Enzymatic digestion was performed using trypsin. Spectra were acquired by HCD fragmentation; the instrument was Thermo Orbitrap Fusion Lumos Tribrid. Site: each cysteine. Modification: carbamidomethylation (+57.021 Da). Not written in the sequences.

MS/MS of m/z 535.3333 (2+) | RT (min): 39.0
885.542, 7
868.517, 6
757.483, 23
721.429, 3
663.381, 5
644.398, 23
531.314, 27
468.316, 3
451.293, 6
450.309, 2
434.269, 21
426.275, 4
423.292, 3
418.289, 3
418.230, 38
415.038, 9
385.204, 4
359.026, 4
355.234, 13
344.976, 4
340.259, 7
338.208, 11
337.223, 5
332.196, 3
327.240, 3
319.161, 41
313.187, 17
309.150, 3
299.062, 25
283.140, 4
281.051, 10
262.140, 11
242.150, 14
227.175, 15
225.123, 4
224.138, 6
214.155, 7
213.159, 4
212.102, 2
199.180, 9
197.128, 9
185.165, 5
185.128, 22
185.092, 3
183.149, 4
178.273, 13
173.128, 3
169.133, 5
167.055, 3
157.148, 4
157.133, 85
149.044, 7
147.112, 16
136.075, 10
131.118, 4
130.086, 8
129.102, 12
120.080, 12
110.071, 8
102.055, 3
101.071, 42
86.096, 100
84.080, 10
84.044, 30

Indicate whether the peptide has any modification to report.
No, nothing to report.

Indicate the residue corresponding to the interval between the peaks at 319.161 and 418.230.
gap=99.069; residue=valine (V); residue mass=99.068

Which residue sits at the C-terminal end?
K (lysine).

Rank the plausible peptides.
1. ALQLLLVGDK: confident, 99%

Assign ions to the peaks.
imm Q-NH3 (84.044), imm K-NH3 (84.080), imm L/I (86.096), imm Q (101.071), y1-H2O+ (129.102), y1-NH3+ (130.086), y1+ (147.112), a2+ (157.133), b2+ (185.128), int(LV-CO) (185.165), int(LL-CO) (199.180), int(LV) (213.159), int(LQ-CO) (214.155), int(LL) (227.175), int(LQ) (242.150), y2+ (262.140), b3+ (313.187), y3+ (319.161), int(LLL) (340.259), int(LQL) (355.234), y4+ (418.230), b4+ (426.275), y8-H2O++ (434.269), int(LQLL) (468.316), y5+ (531.314), y6+ (644.398), y7+ (757.483), y8-NH3+ (868.517), y8+ (885.542)

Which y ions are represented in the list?
y1, y2, y3, y4, y5, y6, y7 and y8.

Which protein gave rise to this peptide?
Phospholipid transfer protein (PLTP, P55058), residues 285 to 294.